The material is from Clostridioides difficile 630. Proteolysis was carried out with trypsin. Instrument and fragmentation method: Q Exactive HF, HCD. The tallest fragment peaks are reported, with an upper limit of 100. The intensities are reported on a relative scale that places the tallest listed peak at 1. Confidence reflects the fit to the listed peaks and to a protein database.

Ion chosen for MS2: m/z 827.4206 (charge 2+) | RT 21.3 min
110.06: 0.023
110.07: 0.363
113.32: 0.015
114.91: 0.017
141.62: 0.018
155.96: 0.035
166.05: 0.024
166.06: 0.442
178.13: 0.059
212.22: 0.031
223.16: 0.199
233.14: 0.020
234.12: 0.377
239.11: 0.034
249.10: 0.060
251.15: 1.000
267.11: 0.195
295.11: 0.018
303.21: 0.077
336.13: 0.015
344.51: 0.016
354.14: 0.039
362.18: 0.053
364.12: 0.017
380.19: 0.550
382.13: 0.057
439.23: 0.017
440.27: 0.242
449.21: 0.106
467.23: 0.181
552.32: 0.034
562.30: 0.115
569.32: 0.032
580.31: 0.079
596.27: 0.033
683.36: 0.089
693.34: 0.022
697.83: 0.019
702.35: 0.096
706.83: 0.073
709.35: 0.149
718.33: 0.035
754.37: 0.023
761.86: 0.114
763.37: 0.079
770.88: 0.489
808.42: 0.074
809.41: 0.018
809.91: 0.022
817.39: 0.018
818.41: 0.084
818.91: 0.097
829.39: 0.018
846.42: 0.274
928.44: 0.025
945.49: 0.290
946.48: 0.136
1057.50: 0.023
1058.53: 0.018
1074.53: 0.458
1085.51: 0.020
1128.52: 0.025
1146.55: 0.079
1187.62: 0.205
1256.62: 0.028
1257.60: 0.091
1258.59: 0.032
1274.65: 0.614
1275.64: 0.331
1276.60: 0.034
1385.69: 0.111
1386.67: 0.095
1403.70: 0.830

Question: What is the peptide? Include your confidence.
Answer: IHESIEVYNEHRK
Probability correct: 99%

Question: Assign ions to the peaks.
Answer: [(110.07, "H immonium"), (223.16, "a2"), (233.14, "b2-H2O"), (239.11, "HE-CO internal"), (249.10, "HE-H2O internal"), (251.15, "b2"), (267.11, "HE internal"), (303.21, "y2"), (336.13, "HES-H2O internal"), (354.14, "HES internal"), (362.18, "b3-H2O"), (380.19, "b3"), (439.23, "a4"), (440.27, "y3"), (449.21, "b4-H2O"), (467.23, "b4"), (552.32, "a5"), (562.30, "b5-H2O"), (569.32, "y4"), (580.31, "b5"), (683.36, "y5"), (693.34, "y11-H2O++"), (702.35, "y11++"), (709.35, "b6"), (754.37, "b12++"), (770.88, "y12++"), (808.42, "b7"), (818.41, "prec-H2O++"), (818.91, "prec-NH3++"), (846.42, "y6"), (945.49, "y7"), (1057.50, "y8-NH3"), (1074.53, "y8"), (1187.62, "y9"), (1274.65, "y10"), (1385.69, "y11-H2O"), (1386.67, "y11-NH3"), (1403.70, "y11")]

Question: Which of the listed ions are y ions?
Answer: y2, y3, y4, y5, y6, y7, y8, y9, y10, y11 and y12.

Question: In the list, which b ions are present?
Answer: b2, b3, b4, b5, b6, b7 and b12.